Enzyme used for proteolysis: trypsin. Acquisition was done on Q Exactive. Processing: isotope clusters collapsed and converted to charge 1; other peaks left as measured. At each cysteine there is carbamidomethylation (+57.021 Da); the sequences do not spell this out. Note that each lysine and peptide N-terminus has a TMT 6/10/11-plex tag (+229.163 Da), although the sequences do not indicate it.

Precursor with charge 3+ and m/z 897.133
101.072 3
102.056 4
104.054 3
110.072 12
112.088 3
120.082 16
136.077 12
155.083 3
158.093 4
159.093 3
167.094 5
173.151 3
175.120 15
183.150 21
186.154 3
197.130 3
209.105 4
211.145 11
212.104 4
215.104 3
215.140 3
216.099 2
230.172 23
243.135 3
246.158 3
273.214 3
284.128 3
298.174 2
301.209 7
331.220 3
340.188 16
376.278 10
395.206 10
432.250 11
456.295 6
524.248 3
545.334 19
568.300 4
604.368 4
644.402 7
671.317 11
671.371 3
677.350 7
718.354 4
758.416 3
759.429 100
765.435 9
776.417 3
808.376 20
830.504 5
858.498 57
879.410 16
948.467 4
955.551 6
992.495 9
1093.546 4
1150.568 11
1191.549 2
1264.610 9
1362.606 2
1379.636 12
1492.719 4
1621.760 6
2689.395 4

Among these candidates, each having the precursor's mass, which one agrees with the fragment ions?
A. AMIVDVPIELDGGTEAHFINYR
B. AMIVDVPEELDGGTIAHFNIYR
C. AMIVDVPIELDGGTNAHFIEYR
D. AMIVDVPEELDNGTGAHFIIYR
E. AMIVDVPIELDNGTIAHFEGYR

Result: E, AMIVDVPIELDNGTIAHFEGYR. A count of matched b and y ions gives 13 for A, 8 for B, 13 for C, 8 for D and 20 for E.

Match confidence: confident
Assignments:
175.120: y1
395.206: y3
524.248: y4
671.317: y5
808.376: y6
879.410: y7
992.495: y8
1093.546: y9
1150.568: y10
1264.610: y11
1379.636: y12
1492.719: y13
1621.760: y14
301.209: b1
432.250: b2
545.334: b3
644.402: b4
759.429: b5
858.498: b6
955.551: b7
158.093: y1-NH3
1362.606: y12-NH3
273.214: a1
830.504: a6
2689.395: precursor
183.150: internal PI-CO
197.130: internal VP
209.105: internal AH
211.145: internal PI
215.104: internal VD
215.140: internal TI
243.135: internal IE
340.188: internal PIE
568.300: internal PIELD
102.056: immonium E
104.054: immonium M
110.072: immonium H
112.088: immonium R-NH3
120.082: immonium F
136.077: immonium Y
230.172: cleaved tag